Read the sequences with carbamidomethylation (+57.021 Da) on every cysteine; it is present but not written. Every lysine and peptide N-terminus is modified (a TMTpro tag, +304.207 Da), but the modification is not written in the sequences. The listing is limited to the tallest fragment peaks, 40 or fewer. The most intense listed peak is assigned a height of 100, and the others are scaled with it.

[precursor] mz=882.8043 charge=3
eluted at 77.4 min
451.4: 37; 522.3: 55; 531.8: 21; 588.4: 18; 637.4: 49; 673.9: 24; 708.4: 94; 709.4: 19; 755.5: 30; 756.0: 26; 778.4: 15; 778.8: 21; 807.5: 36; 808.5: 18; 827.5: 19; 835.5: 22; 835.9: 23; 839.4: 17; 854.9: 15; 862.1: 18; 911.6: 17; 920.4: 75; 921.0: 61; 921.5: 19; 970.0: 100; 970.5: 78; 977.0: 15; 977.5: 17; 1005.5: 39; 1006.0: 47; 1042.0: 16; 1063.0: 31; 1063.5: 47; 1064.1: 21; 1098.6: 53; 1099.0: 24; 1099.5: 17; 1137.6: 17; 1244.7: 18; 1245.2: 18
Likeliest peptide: AYCHILLGNYCVAVADAK (0.99)
Monoisotopic mass: 2645.3955 Da; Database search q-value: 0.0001; Protein: Protein SGT1 homolog (SUGT1, Q9Y2Z0); Position in protein: 52-69
Ions assigned:
451.4: 37 y_1; 522.3: 55 y_2; 531.8: 21 b_6^2; 588.4: 18 b_7^2; 637.4: 49 y_3; 673.9: 24 b_9^2; 708.4: 94 y_4; 709.4: 19 y_4 M+1; 755.5: 30 b_10^2; 756.0: 26 unassigned; 778.4: 15 unassigned; 778.8: 21 unassigned; 807.5: 36 y_5; 808.5: 18 unassigned; 827.5: 19 unassigned; 835.5: 22 b_11^2; 835.9: 23 unassigned; 839.4: 17 unassigned; 854.9: 15 unassigned; 862.1: 18 unassigned; 911.6: 17 b_13-18^2; 920.4: 75 b_13^2; 921.0: 61 unassigned; 921.5: 19 unassigned; 970.0: 100 b_14^2; 970.5: 78 unassigned; 977.0: 15 unassigned; 977.5: 17 y_7; 1005.5: 39 unassigned; 1006.0: 47 b_15^2; 1042.0: 16 unassigned; 1063.0: 31 b_16^2; 1063.5: 47 unassigned; 1064.1: 21 unassigned; 1098.6: 53 b_17^2; 1099.0: 24 unassigned; 1099.5: 17 unassigned; 1137.6: 17 y_8; 1244.7: 18 unassigned; 1245.2: 18 unassigned

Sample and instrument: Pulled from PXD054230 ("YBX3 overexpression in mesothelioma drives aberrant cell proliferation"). The material is from Homo sapiens. The study examines changes in RNA-binding proteins in malignant pleural mesothelioma using orthogonal organic phase separation (OOPS). Interfaces (RNA-bound proteins) and inputs (total proteome) of three patient-derived mesothelioma cell lines and healthy primary control cells grown under standard conditions were TMT-multiplexed and analysed, with each deposited result covering all cell lines. Experimental condition: material: cultured cells; mixed conditions: mesothelioma patient-derived cell lines 7T, 8T, 13T and healthy primary control cells. The proteins were cleaved with trypsin. The mass spectrometer used was Orbitrap Fusion Lumos, with CID as the fragmentation method. Fragment tolerance: 0.5 m/z.